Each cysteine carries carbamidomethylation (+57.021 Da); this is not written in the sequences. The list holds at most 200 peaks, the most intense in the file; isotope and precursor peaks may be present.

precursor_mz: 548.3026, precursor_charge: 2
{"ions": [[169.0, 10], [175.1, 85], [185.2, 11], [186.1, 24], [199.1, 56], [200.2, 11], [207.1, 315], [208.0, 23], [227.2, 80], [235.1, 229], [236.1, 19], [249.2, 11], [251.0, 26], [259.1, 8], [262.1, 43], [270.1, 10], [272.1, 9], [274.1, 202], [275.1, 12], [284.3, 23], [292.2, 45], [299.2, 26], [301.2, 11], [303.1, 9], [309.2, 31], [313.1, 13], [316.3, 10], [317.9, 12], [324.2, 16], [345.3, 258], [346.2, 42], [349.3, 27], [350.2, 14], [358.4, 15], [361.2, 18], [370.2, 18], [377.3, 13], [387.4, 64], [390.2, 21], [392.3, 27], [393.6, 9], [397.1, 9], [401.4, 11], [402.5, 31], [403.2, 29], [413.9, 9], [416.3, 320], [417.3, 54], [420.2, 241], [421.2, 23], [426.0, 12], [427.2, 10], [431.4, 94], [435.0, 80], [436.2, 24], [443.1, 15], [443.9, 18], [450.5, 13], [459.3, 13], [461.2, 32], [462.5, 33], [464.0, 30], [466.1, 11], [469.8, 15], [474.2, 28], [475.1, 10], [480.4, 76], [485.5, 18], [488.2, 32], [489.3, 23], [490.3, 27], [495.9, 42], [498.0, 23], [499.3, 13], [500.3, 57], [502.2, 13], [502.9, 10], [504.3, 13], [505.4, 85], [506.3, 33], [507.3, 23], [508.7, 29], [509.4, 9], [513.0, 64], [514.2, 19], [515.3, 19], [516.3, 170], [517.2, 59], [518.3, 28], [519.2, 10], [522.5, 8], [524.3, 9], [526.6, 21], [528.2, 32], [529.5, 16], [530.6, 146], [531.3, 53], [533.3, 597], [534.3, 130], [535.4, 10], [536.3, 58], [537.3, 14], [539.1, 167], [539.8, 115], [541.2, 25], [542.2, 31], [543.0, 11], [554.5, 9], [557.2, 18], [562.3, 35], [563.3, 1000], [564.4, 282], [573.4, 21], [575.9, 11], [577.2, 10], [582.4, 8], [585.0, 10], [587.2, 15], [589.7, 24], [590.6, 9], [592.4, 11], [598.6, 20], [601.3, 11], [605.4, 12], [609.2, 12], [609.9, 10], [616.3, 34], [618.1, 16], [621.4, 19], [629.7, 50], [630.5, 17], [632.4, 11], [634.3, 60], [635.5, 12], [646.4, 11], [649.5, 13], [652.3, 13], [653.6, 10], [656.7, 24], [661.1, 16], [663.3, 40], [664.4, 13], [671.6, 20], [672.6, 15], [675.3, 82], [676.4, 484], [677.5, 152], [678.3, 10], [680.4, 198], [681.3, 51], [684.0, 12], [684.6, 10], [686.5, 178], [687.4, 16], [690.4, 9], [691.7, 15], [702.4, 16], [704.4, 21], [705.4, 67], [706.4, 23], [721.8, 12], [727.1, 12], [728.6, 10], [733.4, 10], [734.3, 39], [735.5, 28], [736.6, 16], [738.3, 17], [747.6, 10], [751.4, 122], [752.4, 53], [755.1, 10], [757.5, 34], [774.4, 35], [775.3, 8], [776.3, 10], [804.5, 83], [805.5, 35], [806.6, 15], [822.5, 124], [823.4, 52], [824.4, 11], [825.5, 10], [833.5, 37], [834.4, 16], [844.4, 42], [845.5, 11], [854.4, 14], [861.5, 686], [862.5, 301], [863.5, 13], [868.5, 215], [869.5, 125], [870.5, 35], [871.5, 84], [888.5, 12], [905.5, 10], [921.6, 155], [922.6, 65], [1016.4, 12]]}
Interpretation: AYGQIFAAVR
Conf.: 0.99
Mods: none
Elemental formula: C51H78N14O13
Share of listed intensity explained: 59%
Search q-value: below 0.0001
Neutral mass: 1094.591 Da
Residues whose order the peaks leave open: A1-Y2
Interpreted peaks: 175.1 -> y1+; 207.1 -> a2+; 235.1 -> b2+; 274.1 -> b3-H2O+ or y2+; 292.2 -> b3+; 345.3 -> y3+; 403.2 -> b4-NH3+; 416.3 -> y4+; 417.3 -> y4+ M+1; 420.2 -> b4+; 421.2 -> b4+ M+1; 431.4 -> y8++; 516.3 -> b5-NH3+; 517.2 -> b5-NH3+ M+1; 533.3 -> b5+; 534.3 -> b5+ M+1; 563.3 -> y5+; 564.4 -> y5+ M+1; 676.4 -> y6+; 677.5 -> y6+ M+1; 680.4 -> b6+; 681.3 -> b6+ M+1; 734.3 -> b7-NH3+; 751.4 -> b7+; 752.4 -> b7+ M+1; 804.5 -> y7+; 822.5 -> b8+; 823.4 -> b8+ M+1; 861.5 -> y8+; 862.5 -> y8+ M+1; 921.6 -> b9+; 922.6 -> b9+ M+1

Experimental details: The sample comes from Cutibacterium granulosum DSM 20700. Digestion of the proteins employed trypsin. Recorded with CID fragmentation (instrument: Orbitrap Fusion Lumos). Fragment tolerance: 0.5 m/z.